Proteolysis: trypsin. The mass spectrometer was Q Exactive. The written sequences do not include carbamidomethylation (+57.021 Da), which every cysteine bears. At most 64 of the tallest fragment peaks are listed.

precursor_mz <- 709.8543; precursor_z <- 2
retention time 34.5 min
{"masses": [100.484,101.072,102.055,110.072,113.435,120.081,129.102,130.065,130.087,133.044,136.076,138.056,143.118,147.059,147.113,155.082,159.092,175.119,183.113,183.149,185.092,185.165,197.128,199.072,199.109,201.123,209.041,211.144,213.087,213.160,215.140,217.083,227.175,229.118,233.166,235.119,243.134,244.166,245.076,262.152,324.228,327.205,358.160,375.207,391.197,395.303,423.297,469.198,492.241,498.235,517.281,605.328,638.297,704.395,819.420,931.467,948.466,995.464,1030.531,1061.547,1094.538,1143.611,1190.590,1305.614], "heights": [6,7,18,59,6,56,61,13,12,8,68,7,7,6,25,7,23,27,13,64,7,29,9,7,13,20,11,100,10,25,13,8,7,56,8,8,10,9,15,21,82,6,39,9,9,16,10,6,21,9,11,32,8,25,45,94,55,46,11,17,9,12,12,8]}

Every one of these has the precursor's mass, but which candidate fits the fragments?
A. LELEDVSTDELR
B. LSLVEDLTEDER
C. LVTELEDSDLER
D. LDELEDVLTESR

Best fit: D
Totals of matched b and y ions: 4 for A, 3 for B, 3 for C and 13 for D.

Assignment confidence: 0.99
Fragment matches: 102.055 = imm. E; 175.119 = y1; 201.123 = a2; 229.118 = b2; 262.152 = y2; 358.160 = b3; 391.197 = y3; 492.241 = y4; 605.328 = y5; 704.395 = y6; 819.420 = y7; 948.466 = y8; 1061.547 = y9; 1190.590 = y10; 1305.614 = y11